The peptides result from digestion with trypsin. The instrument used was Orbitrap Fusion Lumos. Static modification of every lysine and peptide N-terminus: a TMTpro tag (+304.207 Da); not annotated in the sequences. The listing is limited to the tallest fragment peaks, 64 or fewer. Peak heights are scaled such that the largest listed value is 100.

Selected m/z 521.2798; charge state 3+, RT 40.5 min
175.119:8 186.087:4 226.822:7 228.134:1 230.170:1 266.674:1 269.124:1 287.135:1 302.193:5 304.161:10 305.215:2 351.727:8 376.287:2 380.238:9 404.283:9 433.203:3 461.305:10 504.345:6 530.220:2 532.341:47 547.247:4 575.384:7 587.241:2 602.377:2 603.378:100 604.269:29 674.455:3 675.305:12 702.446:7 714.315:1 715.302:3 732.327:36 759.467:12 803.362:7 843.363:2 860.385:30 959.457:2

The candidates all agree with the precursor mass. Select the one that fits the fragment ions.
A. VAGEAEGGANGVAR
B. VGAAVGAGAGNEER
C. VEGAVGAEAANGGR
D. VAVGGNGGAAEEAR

B fits best. Matched b and y fragment ions: 3 for A, 16 for B, 2 for C and 2 for D.

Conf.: 99%
Peak labels: y1 at 175.119, GAG internal at 186.087, AVG internal at 228.134, y2-NH3 at 287.135, y2 at 304.161, intact tag at 305.215, a1 at 376.287, b1 at 404.283, y3 at 433.203, b2 at 461.305, a3 at 504.345, y4-NH3 at 530.220, b3 at 532.341, y4 at 547.247, a4 at 575.384, y5-NH3 at 587.241, b4 at 603.378, y5 at 604.269, a5 at 674.455, y6 at 675.305, b5 at 702.446, y7-H2O at 714.315, y7-NH3 at 715.302, y7 at 732.327, b6 at 759.467, y8 at 803.362, y9-NH3 at 843.363, y9 at 860.385, y10 at 959.457